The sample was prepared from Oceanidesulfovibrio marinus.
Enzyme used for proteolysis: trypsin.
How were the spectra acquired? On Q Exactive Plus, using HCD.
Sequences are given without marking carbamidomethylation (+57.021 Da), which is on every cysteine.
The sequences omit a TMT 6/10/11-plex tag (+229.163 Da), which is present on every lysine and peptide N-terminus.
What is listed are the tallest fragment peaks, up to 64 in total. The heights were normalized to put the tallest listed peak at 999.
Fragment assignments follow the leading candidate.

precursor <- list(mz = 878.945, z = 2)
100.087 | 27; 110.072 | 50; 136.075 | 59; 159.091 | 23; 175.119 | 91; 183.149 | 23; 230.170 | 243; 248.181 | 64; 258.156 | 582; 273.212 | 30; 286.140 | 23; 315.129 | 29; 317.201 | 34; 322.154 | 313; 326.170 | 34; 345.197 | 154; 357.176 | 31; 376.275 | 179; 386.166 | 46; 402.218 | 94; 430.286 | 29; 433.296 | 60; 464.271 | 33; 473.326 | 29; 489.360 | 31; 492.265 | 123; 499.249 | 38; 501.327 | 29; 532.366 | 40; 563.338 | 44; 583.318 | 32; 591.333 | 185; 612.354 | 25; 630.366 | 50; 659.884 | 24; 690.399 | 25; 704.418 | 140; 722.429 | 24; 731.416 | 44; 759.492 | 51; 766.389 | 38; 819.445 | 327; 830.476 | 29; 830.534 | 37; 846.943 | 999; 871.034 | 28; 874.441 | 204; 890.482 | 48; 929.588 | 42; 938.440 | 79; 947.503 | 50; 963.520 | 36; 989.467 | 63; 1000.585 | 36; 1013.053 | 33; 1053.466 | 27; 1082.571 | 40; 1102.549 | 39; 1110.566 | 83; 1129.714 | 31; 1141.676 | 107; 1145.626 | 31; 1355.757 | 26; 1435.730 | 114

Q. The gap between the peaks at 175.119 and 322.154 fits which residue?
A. A gap of 147.035 fits methionine (M) with oxidation, residue mass 147.035.

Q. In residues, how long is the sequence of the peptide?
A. Length: 13 residues.

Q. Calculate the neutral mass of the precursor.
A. 1755.875 Da, i.e. (m/z − 1.00728) × 2.

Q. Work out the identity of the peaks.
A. immonium Y at 136.075, y1 at 175.119, intact tag at 230.170, y2-CH4SO at 258.156, a1 at 317.201, y2 at 322.154, int. PLD at 326.170, b1 at 345.197, int. IN(deam)AG at 357.176, a2 at 464.271, b2 at 492.265, a3 at 563.338, y5-CH4SO at 583.318, b3 at 591.333, b4 at 704.418, b5 at 819.445, parent-CH4SO^2 at 846.943, y8-CH4SO at 874.441, b6 at 890.482, y8 at 938.440, b7 at 947.503, y9-CH4SO at 989.467, y9 at 1053.466, a8 at 1082.571, y10-CH4SO at 1102.549, b8 at 1110.566, b11 at 1435.730

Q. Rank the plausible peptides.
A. DFVIN(deam)AGYPLDM(ox)R (99%)

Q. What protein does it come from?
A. sulfate adenylyltransferase (sat, A0A6P1ZKR7), residues 265 to 277.

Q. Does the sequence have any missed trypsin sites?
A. Missed sites: 0.

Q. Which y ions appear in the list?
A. y1, y2, y8 and y9.

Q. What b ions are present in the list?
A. b1, b2, b3, b4, b5, b6, b7, b8 and b11.